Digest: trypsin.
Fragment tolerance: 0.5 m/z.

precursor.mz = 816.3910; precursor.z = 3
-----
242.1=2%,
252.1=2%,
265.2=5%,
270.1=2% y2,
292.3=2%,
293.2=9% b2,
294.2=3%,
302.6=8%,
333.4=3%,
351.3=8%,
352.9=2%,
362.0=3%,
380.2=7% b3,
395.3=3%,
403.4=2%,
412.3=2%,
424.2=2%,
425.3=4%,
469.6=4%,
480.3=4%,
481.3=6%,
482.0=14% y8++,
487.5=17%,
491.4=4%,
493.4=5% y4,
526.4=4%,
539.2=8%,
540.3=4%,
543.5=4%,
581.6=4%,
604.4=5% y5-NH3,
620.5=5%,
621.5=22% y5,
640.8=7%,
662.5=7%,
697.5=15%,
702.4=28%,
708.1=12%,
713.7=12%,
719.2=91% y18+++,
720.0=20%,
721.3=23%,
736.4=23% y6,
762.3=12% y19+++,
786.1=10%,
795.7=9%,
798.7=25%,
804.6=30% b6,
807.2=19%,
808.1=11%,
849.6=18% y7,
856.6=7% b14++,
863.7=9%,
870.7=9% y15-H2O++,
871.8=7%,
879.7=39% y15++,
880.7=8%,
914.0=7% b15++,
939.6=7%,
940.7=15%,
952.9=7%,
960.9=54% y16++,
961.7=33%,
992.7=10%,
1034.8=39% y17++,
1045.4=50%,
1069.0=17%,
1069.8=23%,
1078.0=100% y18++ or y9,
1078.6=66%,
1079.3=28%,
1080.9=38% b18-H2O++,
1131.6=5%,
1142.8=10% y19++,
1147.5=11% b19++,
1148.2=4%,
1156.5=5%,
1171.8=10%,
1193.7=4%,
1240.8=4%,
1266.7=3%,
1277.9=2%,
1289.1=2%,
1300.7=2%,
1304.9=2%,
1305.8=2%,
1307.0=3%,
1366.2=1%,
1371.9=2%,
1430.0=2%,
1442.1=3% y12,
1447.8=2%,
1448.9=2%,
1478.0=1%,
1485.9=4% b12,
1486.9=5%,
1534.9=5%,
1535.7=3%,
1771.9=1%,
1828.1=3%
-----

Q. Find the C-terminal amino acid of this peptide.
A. K, that is, lysine.

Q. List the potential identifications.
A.
1) YESFYNSDK(+8.01)LDDILDQGR(+10.01)DK(+8.01) - near certain, 99%

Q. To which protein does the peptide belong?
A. Tryptophan--tRNA ligase (trpS, P67592), residues 288 to 307.

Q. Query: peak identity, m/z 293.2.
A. That's b2 at m/z 293.2, in other words the first 2 residues (YE), charge 1+.

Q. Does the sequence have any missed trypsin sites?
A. Zero.